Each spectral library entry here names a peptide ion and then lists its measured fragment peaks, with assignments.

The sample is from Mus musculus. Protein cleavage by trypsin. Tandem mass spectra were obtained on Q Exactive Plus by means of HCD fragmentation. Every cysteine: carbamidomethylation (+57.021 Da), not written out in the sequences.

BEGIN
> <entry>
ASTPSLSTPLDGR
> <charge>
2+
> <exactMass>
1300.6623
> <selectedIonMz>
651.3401
M/Z;Abundance;Ion
745.383;100;b8
714.388;70;
557.302;63;b6
232.140;61;y2
1042.553;57;y10
120.081;54;
1075.587;50;
136.076;49;
129.102;48;
159.091;42;
962.502;41;
200.139;40;
858.462;38;y8
945.502;38;y9
175.118;36;y1
658.350;34;y6
201.123;33;
521.780;32;y10(2+)
815.434;32;
147.112;31;
183.112;31;
110.071;28;
185.091;28;
563.297;25;y11-18(2+)
101.071;24;
242.112;24;b3-18
744.350;23;
228.134;21;
1002.446;20;
173.128;19;
839.383;19;
185.164;18;
272.171;17;
157.097;16;
182.128;16;
210.124;16;
280.165;16;int PSL-18
167.081;15;
102.055;15;
130.086;15;
187.107;14;
338.182;14;
872.408;14;
268.129;14;
676.322;14;
642.853;12;
282.180;12;
310.175;12;
385.254;11;
171.112;10;
213.159;10;
1188.537;10;
855.380;10;
362.201;10;
769.355;10;
1076.572;10;
219.148;10;
244.165;10;
1058.481;10;
450.234;10;
298.175;9;int PSL
341.217;9;
261.158;9;
155.081;9;
357.697;9;
171.076;8;
183.148;8;
709.357;8;
244.092;8;
129.066;8;
143.117;8;
199.107;8;
629.321;8;
323.206;8;
199.180;8;
245.076;8;
456.243;8;
592.327;7;
170.060;7;
197.128;7;
229.118;7;
217.082;7;
159.077;7;b2
771.418;7;
127.086;6;
385.210;5;int PSLS
668.296;4;
115.087;4;
751.358;4;
288.202;4;
226.118;4;
233.164;4;
116.071;4;
927.481;4;y9-18
242.149;4;
130.065;4;
562.285;4;
97.732;4;
572.306;4;y11(2+)
215.138;4;
END
Posterior probability: 99%

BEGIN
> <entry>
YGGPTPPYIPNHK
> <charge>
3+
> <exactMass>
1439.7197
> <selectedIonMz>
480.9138
M/Z;Abundance;Ion
136.075;100;immonium Y
129.102;81;y1-18
120.081;67;
716.381;63;
495.266;52;y4
734.348;51;
200.139;47;
110.071;41;immonium H
147.112;38;y1
407.221;30;
217.133;25;
130.086;25;y1-17
452.333;25;
731.386;23;
600.348;22;
828.437;22;
635.279;22;
175.119;21;
104.053;20;
483.264;20;y8(2+)
173.128;20;
868.463;18;y7
458.202;16;b5-18
497.283;16;
704.436;14;
414.723;14;
228.133;13;
284.171;13;y2
294.181;13;
965.521;13;y8
101.071;12;
478.240;12;y4-17
201.105;12;
204.134;11;
833.499;11;
187.144;11;
295.140;11;
171.113;11;
199.107;10;
576.343;10;
472.778;10;
349.160;10;int PNH
506.234;10;
227.102;10;
102.055;9;
181.096;9;
272.171;9;
201.123;9;
183.149;9;
221.091;9;b2
155.117;9;
249.160;9;
760.420;8;
714.352;8;
476.213;8;b5
215.138;8;
211.143;8;
119.049;8;
601.362;8;
258.144;8;
183.113;8;
614.820;8;
471.252;8;
499.296;8;
129.066;8;
266.160;8;y2-18
608.350;7;y5
143.117;7;
212.102;7;int GGP
857.419;7;
358.694;7;
238.118;7;
153.102;7;
197.128;7;
156.076;7;
240.134;7;
193.096;6;a2
261.122;6;
356.146;6;
358.176;6;int PPY
233.128;6;
771.411;6;y6
685.365;6;
155.081;6;
477.264;6;
457.193;6;
142.122;5;
283.143;5;
617.404;5;
324.227;5;
813.436;5;
253.165;5;
185.164;5;
229.099;5;
471.760;5;
474.752;5;y8-17(2+)
405.716;5;
245.128;5;
287.134;5;
169.133;5;
END
Posterior probability: 99%

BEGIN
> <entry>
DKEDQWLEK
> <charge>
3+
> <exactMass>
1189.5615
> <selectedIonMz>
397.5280
M/Z;Abundance;Ion
86.097;100;immonium L/I
251.150;28;
84.081;27;immonium K-17
129.102;27;y1-18
486.266;26;
110.071;24;
147.113;23;y1
130.086;21;y1-17
84.045;15;immonium E-18
159.091;15;immonium W
275.171;15;
199.180;13;
223.155;12;
175.119;11;
258.144;11;y2-18
136.076;11;
389.239;11;y3
183.149;10;
187.144;10;
120.081;10;
204.134;8;
197.128;7;
508.249;7;
159.076;6;
215.139;6;
130.065;6;
276.152;6;y2
247.108;6;
256.650;5;
211.144;5;
569.305;5;
102.055;5;immonium E
388.255;5;
512.291;5;
248.160;5;
696.405;4;
260.197;4;
341.703;4;
143.118;4;
101.071;4;immonium Q
226.119;4;b2-18
253.130;4;
240.134;4;
265.119;4;
505.224;4;
575.316;4;y4
88.040;4;a1
501.339;4;
599.349;4;
157.133;4;
375.235;4;
145.097;4;
227.175;4;
464.223;4;
169.133;4;
682.396;4;
608.315;4;
488.198;3;b4
393.221;3;
340.713;3;
607.319;3;
173.092;3;
272.174;3;
543.361;3;
157.097;3;
187.071;3;
661.330;3;
243.636;3;
156.076;3;
345.224;3;
170.059;3;
244.128;3;b2
175.107;3;
173.128;3;
185.128;3;
104.053;3;
790.375;3;
185.091;3;
129.066;3;
507.736;2;
379.161;2;
322.188;2;
313.192;2;
186.123;2;
373.173;2;b3
578.313;2;
142.123;2;
388.186;2;
203.102;2;
370.154;2;
225.097;2;
171.113;2;
680.328;2;
385.219;2;
578.773;2;
367.202;2;
187.108;2;
474.264;2;
246.155;2;
355.164;2;b3-18
END
Posterior probability: 99%

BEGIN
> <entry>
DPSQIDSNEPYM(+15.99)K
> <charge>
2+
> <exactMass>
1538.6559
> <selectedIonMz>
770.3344
M/Z;Abundance;Ion
129.102;100;y1-18
554.264;91;y4
185.091;81;a2
999.406;58;y8
428.178;58;b4
490.264;56;y4-64
213.087;47;b2
1112.488;45;y9
706.376;43;
935.408;40;y8-64
300.118;38;b3
410.166;35;b4-18
294.146;34;y2
282.107;32;b3-18
1048.487;30;y9-64
884.378;28;y7
130.086;27;y1-17
317.145;26;
541.259;26;b5
216.097;26;int SQ
175.118;24;
147.112;24;y1
230.149;12;y2-64
1159.519;12;
136.075;12;immonium Y
201.122;12;int ID-28
945.459;11;
531.246;11;
313.149;11;int PSQ
159.076;10;
1021.480;10;
1227.580;10;
950.423;9;
1229.626;9;
991.407;9;
244.092;9;int NE
747.841;9;
796.370;9;
199.070;9;
820.371;9;
986.416;9;
457.212;9;y3
633.785;9;
1263.602;8;
682.367;8;
173.129;8;
296.121;8;
753.333;8;
885.395;8;
681.358;8;
272.172;8;
129.066;8;
167.081;8;
217.082;8;
157.097;8;
126.054;8;
187.071;8;
229.118;8;int ID
1158.511;7;
853.303;7;
181.059;7;
665.287;7;y5-18
738.864;7;
536.249;7;y4-18
233.126;7;
762.342;7;
510.265;7;
240.098;7;
198.087;7;int SQ-18
255.096;6;
584.312;6;
308.634;6;
164.674;6;
120.081;6;
226.117;6;
138.055;6;
115.086;5;
107.666;5;
END
Posterior probability: 99%

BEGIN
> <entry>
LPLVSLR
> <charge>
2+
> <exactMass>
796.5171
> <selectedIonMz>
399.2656
M/Z;Abundance;Ion
86.097;100;immonium L/I
70.066;89;immonium P
474.302;56;y4
342.723;55;y6(2+)
587.386;49;y5
183.149;45;a2
211.143;28;b2
72.081;22;immonium V
84.081;19;
120.081;18;
129.102;17;
375.234;17;y3
684.438;16;y6
175.118;12;y1
110.071;12;
147.112;11;
130.086;9;
201.123;8;int SL
260.196;7;
183.113;6;int SL-18
185.165;4;
136.075;4;
143.118;4;
199.107;3;
84.045;3;
310.212;3;int PLV
227.102;3;
56.050;3;
358.209;3;y3-17
251.149;3;
229.117;3;
288.203;3;y2
102.055;3;
366.174;3;
199.072;3;
353.685;2;
74.060;2;
65.266;2;
199.180;2;
480.261;2;
69.070;2;
66.326;2;
324.225;2;b3
130.064;2;
157.133;2;
88.040;2;
104.053;2;
98.060;2;
158.092;2;y1-17
479.255;2;
97.727;2;
271.174;2;y2-17
87.056;2;
706.348;2;
126.055;2;
97.065;1;
705.346;1;
115.086;1;
159.091;1;
173.128;1;int SL-28
267.119;1;
483.269;1;
404.194;1;
244.165;1;
536.316;1;
172.071;1;
171.112;1;
587.479;1;
213.087;1;
END
Posterior probability: 99%